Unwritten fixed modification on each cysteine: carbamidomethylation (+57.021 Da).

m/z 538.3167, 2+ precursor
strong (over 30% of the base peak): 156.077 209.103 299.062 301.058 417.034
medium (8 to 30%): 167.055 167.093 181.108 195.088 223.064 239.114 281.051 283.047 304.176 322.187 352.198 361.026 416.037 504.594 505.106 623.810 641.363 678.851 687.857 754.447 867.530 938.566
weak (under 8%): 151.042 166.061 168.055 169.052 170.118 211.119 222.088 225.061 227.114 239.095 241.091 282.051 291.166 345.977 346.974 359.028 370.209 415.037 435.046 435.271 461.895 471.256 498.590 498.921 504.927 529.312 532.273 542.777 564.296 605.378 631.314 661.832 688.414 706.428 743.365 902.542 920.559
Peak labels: 156.077 y1 +H | 370.209 y2 +K[hydroxyisobutyryl] | 471.256 y3 +T | 641.363 y5 +GL | 754.447 y6 +I | 867.530 y7 +I | 938.566 y8 +A | 209.103 b2 +HA | 322.187 b3 +I | 435.271 b4 +I | 605.378 b6 +GL | 706.428 b7 +T | 920.559 b8 +K[hydroxyisobutyryl] | 352.198 y2-H2O | 304.176 b3-H2O | 688.414 b7-H2O | 902.542 b8-H2O | 181.108 a2 | 529.312 precursor-H2O++
Assignment: HAIIGLTK[hydroxyisobutyryl]H (highly likely)
Elemental formula: C49H82N14O13 | Precursor mass error: +0.2 ppm | Explained intensity: 26% | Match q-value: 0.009 | Termini: one end was not made by the enzyme | Order not shown by the fragments: G5-L6

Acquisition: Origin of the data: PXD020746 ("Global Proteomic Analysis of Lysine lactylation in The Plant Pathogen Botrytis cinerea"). Sample conditions: organism: Botrytis cinerea; strain: B05.10; material: mycelium; genotype: wild type; medium: YEPD; extract: anti-lactyllysine enriched tryptic peptides. The protease used was trypsin. The instrument in this experiment was Q Exactive HF; ions were fragmented by HCD.